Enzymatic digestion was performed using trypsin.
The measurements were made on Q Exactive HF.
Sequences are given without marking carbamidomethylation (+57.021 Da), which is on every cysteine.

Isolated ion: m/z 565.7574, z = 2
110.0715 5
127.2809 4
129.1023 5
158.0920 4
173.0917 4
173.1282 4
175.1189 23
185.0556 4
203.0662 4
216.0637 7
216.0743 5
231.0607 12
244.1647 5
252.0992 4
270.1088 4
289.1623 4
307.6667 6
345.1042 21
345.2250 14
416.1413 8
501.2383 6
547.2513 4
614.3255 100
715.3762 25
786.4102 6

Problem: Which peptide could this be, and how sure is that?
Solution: DDNATPGDAVR
Confidence in the match: 99%

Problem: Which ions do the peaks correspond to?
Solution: 158.0920 [y1-NH3+], 173.0917 [int(AT)], 175.1189 [y1+], 203.0662 [a2+], 231.0607 [b2+], 270.1088 [int(PGD)], 307.6667 [y6++], 345.1042 [b3+], 345.2250 [y3+], 416.1413 [b4+], 614.3255 [y6+], 715.3762 [y7+], 786.4102 [y8+]

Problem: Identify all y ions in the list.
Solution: y1, y3, y6, y7 and y8.